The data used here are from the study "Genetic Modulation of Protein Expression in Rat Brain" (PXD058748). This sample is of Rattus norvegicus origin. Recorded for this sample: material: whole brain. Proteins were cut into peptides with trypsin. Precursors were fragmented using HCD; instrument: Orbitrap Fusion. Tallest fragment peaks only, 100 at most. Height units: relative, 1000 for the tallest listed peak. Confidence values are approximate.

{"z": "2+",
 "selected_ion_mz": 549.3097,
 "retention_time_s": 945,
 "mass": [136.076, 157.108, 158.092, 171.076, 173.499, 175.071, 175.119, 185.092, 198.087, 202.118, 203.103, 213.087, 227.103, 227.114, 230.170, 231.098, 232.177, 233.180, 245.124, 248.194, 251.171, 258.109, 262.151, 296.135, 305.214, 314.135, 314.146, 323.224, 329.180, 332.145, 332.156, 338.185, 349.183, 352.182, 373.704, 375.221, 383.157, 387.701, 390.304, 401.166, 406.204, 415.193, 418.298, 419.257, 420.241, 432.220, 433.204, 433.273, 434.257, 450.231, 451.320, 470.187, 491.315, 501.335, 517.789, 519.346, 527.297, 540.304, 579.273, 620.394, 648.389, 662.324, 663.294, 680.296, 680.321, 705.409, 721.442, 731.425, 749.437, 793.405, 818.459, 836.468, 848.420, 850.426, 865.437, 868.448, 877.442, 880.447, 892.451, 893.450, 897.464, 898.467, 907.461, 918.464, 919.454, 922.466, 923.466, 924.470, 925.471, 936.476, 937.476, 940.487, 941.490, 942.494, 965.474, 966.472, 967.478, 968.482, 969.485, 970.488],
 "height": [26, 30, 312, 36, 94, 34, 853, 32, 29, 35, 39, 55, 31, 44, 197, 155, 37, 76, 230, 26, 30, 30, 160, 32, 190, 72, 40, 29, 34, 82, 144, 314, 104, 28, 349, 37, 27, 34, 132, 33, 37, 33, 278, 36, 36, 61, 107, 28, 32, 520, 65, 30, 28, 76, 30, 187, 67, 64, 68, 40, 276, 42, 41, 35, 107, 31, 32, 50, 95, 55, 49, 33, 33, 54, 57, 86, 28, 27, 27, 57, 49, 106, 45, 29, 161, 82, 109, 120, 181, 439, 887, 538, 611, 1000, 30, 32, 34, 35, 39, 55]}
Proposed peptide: [TMTpro]-LTTESSR (0.60) / [TMTpro]-LTTSESR (0.15) / none of these (0.25)
Two adjacent residues could be the other way round.
Precursor neutral mass: 1096.605 Da
Peak identities for the first candidate:
mz,ion
175.119,y1
262.151,y2
349.183,y3
579.273,y5
680.321,y6
418.298,b1
519.346,b2
620.394,b3
749.437,b4
836.468,b5
157.108,y1-H2O
158.092,y1-NH3
245.124,y2-NH3
332.156,y3-NH3
663.294,y6-NH3
501.335,b2-H2O
731.425,b4-H2O
818.459,b5-H2O
390.304,a1
721.442,a4
540.304,precursor-H2O 2+
314.135,int TTE-H2O
332.145,int TTE
305.214,tag ion